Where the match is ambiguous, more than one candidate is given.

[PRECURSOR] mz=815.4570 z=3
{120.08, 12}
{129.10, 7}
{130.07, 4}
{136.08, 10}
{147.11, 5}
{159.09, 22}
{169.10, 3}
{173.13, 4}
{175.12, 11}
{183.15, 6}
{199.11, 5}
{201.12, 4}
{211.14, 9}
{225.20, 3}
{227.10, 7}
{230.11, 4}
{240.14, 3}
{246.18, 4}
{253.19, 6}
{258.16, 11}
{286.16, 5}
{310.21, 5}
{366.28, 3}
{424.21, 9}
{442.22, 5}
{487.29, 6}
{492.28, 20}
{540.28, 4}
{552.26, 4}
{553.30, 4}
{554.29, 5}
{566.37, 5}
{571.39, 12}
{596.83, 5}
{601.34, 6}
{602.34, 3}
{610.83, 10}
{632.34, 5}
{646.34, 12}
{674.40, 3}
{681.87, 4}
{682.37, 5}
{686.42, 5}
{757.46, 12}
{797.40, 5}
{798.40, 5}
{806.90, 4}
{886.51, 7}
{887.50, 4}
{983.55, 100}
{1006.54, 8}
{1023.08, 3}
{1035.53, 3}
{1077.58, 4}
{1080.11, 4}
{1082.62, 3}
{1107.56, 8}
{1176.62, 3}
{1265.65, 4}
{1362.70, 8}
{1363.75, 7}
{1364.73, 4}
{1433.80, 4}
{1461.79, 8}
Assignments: [(159.09, "Imm-W"), (169.10, "int PA"), (175.12, "y1+"), (199.11, "int PE-CO"), (227.10, "int PE"), (258.16, "a2+"), (286.16, "b2+"), (492.28, "y9++"), (554.29, "b10++"), (571.39, "y5+"), (610.83, "b11++"), (646.34, "b12++"), (681.87, "b13++"), (682.37, "b13++ 13C"), (686.42, "y6+"), (757.46, "y7+"), (886.51, "y8+"), (983.55, "y9+"), (1077.58, "b21-NH3++"), (1080.11, "y21++"), (1082.62, "y10+"), (1107.56, "b10+"), (1362.70, "b13+"), (1433.80, "a14+"), (1461.79, "b14+")]
Leading candidate: WVDGPDRPALLAAVPEADAILVR (confidence 90%)
Modified residues: none
Bond coverage: 11 of 22
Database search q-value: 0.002
Residues whose order the peaks leave open: W1-V2, D3-L10, A19-V22

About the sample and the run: Digestion: trypsin. Data were collected with HCD fragmentation on Q Exactive HF.